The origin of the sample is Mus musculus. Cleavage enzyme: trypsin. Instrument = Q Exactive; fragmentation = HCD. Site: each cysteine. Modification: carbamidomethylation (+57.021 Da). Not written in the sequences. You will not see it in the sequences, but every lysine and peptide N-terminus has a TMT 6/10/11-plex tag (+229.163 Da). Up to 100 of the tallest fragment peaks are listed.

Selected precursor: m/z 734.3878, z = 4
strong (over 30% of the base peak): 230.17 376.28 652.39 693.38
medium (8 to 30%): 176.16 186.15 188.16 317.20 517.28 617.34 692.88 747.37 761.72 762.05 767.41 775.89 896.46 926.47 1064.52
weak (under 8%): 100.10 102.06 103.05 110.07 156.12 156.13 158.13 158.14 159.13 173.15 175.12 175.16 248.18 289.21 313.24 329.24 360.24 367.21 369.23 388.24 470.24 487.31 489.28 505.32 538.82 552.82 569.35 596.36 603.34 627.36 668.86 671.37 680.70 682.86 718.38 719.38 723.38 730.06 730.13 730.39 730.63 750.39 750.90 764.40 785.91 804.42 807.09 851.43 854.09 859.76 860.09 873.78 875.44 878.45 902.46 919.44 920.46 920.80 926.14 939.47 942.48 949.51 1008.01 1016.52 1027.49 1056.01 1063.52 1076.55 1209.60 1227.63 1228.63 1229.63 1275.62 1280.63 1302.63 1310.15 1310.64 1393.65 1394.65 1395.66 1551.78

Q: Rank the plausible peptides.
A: SAETEKEMAN(deam)MKEDFEK (0.99)

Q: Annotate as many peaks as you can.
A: imm. E = 102.06 | whole tag = 230.17 | a1 = 289.21 | b1 = 317.20 | a2 = 360.24 | y1 = 376.28 | b2 = 388.24 | y2-H2O = 487.31 | a3 = 489.28 | y2 = 505.32 | b3 = 517.28 | b6++ = 552.82 | b7++ = 617.34 | y6++ = 627.36 | y3 = 652.39 | b8++ = 682.86 | y7++ = 692.88 | y7++ 13C = 693.38 | b9++ = 718.38 | a5 = 719.38 | b13+++ = 723.38 | y12+++ = 730.06 | precursor-NH3++++ = 730.13 | precursor-NH3++++ 13C = 730.39 | b5 = 747.37 | y8++ = 750.39 | y8++ 13C = 750.90 | b14+++ = 761.72 | b14+++ 13C = 762.05 | y4 = 767.41 | b10++ = 775.89 | y9++ = 785.91 | y10++ = 851.43 | y5-H2O = 878.45 | y5 = 896.46

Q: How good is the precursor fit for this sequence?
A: Since the calculated m/z is 734.3866, the error works out to +1.6 ppm.